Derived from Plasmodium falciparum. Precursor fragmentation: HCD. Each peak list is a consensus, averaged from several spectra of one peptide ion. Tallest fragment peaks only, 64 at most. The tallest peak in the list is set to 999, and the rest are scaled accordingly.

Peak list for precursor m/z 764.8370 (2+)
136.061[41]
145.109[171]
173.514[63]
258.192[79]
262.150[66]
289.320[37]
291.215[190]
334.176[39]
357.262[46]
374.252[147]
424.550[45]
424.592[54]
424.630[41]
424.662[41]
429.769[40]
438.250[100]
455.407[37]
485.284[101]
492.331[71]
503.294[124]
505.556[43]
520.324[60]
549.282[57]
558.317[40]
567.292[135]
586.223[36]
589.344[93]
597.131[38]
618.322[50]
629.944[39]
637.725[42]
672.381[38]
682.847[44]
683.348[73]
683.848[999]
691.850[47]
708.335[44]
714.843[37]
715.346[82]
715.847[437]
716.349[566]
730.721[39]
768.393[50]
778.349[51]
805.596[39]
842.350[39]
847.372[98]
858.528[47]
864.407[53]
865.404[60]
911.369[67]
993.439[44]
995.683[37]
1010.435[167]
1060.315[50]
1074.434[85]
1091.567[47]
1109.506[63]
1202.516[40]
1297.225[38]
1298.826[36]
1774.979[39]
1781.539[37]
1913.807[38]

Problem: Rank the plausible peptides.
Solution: [iTRAQ4plex]-LVYS[Phospho]C[Carbamidomethyl]DEM[Oxidation]K[iTRAQ4plex]
ID confidence: confident

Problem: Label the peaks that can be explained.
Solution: {"145.109": "intact tag", "258.192": "b1", "291.215": "y1", "357.262": "b2", "374.252": "y2-CH4SO", "438.250": "y2", "492.331": "a3", "503.294": "y3-CH4SO", "520.324": "b3", "549.282": "y3-H2O", "567.292": "y3", "589.344": "b4-H3PO4", "618.322": "y4-CH4SO", "715.847": "precursor-H3PO4++", "716.349": "precursor-H3PO4++ 13C", "778.349": "y5-CH4SO", "842.350": "y5", "864.407": "b6-H3PO4", "911.369": "y6-H3PO4", "993.439": "b7-H3PO4", "1074.434": "y7-H3PO4"}

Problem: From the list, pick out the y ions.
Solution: y1, y2, y3 and y5.

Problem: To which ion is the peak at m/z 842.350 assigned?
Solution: The peak at m/z 842.350 is assigned to y5, which represents the last 5 residues (CDEMK), charge 1+.

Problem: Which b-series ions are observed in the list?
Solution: b1, b2 and b3.